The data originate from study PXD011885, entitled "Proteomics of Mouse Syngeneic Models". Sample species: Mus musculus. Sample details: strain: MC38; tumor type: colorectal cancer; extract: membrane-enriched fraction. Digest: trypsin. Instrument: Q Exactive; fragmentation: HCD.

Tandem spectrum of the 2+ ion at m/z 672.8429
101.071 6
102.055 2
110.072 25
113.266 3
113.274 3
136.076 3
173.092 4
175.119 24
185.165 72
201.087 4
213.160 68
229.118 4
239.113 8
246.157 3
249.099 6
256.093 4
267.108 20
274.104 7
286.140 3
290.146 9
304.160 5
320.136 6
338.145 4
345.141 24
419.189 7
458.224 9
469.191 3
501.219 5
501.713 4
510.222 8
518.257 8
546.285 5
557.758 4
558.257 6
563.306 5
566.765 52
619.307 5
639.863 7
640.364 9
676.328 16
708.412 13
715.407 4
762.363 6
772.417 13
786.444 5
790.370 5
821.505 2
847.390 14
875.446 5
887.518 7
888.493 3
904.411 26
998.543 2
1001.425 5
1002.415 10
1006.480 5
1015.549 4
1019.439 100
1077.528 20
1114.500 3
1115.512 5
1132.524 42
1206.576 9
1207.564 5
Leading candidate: LVIN[+0.9840]GGNGTVEDR
Reliability: almost certain
Not ruled out: nothing close
Mods: deamidation on N4
Formula: C55H93N17O22
Error: +2.3 ppm
Matched intensity: 63%
Protein's organism: Mus musculus
Peak identities: 102.055 -> E immonium | 175.119 -> y1 | 185.165 -> a2 | 213.160 -> b2 | 229.118 -> internal IN[+0.9840] | 286.140 -> internal IN[+0.9840]G | 290.146 -> y2 | 419.189 -> y3 | 501.219 -> y10-H2O²⁺ | 501.713 -> y10-NH3²⁺ | 510.222 -> y10²⁺ | 518.257 -> y4 | 557.758 -> y11-H2O²⁺ | 558.257 -> y11-NH3²⁺ | 566.765 -> y11²⁺ | 619.307 -> y5 | 676.328 -> y6 | 790.370 -> y7 | 847.390 -> y8 | 904.411 -> y9 | 1001.425 -> y10-H2O | 1002.415 -> y10-NH3 | 1019.439 -> y10 | 1132.524 -> y11